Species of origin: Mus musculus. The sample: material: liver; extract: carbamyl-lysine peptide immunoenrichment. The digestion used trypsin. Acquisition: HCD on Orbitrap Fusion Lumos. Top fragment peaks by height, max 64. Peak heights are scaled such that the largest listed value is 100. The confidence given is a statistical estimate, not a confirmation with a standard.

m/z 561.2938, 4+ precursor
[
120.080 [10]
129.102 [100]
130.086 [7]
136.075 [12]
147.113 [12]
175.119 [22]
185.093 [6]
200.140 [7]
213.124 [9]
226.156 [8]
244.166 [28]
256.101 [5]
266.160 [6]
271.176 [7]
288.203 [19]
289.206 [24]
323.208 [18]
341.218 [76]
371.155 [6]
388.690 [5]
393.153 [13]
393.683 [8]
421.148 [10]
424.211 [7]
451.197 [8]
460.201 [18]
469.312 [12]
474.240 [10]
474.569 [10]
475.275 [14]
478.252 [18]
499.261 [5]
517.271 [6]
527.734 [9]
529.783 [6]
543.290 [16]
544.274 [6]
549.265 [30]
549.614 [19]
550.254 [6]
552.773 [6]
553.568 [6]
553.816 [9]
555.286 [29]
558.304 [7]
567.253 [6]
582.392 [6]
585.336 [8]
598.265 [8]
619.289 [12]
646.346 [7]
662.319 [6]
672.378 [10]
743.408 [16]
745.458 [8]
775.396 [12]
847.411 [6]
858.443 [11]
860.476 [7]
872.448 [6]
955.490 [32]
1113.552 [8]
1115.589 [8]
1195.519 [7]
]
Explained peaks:
m/z 175.119: y1
m/z 585.336: y5
m/z 672.378: y6
m/z 743.408: y7
m/z 858.443: y8
m/z 955.490: y9
m/z 478.252: y9++
m/z 1113.552: y11
m/z 499.261: y15+++
m/z 200.140: b2
m/z 872.448: y17-H2O++
Leading candidate: AKPSPEHAPTISAPDASGPQKR
Chance of being right: 0.90
Close rivals: none close
Modifications: none; Calculated monoisotopic mass: 2241.1502 Da; Matched intensity: 17%; Backbone bonds with an ion: 9 of 21; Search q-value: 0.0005; Measured neutral mass: 2241.146 Da